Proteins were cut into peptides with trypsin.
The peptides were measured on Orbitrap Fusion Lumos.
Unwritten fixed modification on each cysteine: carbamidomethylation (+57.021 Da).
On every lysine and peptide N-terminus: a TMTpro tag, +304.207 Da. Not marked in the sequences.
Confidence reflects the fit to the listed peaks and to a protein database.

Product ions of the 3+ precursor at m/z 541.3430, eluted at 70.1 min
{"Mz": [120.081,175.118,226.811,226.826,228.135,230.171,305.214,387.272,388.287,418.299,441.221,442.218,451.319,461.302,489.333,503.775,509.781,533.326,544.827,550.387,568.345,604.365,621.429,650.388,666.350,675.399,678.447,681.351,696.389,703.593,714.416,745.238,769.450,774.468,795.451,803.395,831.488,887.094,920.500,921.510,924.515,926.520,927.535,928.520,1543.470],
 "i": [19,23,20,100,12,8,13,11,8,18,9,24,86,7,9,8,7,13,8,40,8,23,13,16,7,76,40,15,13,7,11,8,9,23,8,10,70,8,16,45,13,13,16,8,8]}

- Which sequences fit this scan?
  LAN(deam)AVGIGAVK
ID confidence: 0.99

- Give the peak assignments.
  228.135 int(AVG), 305.214 intact tag, 418.299 b1, 451.319 y1, 489.333 b2, 550.387 y2, 604.365 b3, 621.429 y3, 675.399 b4, 678.447 y4, 774.468 b5, 831.488 b6

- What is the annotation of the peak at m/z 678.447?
  m/z 678.447: y4, the last 4 residues (GAVK), charge 1+.

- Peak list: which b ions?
  b1, b2, b3, b4, b5 and b6.